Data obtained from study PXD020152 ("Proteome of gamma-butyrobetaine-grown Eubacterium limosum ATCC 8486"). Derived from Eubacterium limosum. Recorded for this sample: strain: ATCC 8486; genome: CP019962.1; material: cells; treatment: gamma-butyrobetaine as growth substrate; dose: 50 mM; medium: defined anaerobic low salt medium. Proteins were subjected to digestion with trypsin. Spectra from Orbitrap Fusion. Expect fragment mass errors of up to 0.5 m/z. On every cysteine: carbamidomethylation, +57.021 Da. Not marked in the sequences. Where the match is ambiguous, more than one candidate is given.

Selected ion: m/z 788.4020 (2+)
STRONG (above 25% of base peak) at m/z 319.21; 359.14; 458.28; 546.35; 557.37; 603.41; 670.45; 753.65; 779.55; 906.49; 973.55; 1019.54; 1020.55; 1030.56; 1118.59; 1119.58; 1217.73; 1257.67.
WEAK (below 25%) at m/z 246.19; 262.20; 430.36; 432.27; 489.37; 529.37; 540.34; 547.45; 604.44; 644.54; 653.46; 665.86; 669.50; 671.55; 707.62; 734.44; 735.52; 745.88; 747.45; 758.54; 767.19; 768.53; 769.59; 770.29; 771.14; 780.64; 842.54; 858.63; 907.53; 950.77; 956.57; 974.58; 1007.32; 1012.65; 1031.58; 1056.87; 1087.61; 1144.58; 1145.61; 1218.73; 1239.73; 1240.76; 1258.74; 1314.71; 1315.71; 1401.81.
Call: MNIVVLDGMGGGIGSR [0.99]
Modified residues: none
Chemical formula: C65H114N20O21S2
Explained intensity: 87%
Backbone bonds with an ion: 13 of 15
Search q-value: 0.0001
From protein: DUF3842 family protein (B2M23_08425, A0AAC9QTZ4)
Position in protein: 1-16
Neutral mass: 1574.789 Da
Annotated peaks: 262.20 = y2 | 319.21 = y3 | 432.27 = y4 | 489.37 = y5 | 546.35 = y6 | 603.41 = y7 | 734.44 = y8 | 906.49 = y10 | 1019.54 = y11 | 1118.59 = y12 | 1217.73 = y13 | 665.86 = y14(2+) | 246.19 = b2 | 359.14 = b3 | 458.28 = b4 | 557.37 = b5 | 670.45 = b6 | 842.54 = b8 | 973.55 = b9 | 1030.56 = b10 | 1087.61 = b11 | 1144.58 = b12 | 1257.67 = b13 | 1314.71 = b14 | 1401.81 = b15 | 540.34 = b5-NH3 | 653.46 = b6-NH3 | 768.53 = b7-NH3 | 956.57 = b9-NH3 | 1012.65 = b10-H2O | 1239.73 = b13-H2O | 1240.76 = b13-NH3 | 430.36 = a4 | 779.55 = parent-H2O(2+) | 547.45 = y6+i | 604.44 = y7+i | 671.55 = b6+i | 735.52 = y8+i | 769.59 = b7-NH3+i | 907.53 = y10+i | 974.58 = b9+i | 1020.55 = y11+i | 1031.58 = b10+i | 1119.58 = y12+i | 1145.61 = b12+i | 1218.73 = y13+i | 1258.74 = b13+i | 1315.71 = b14+i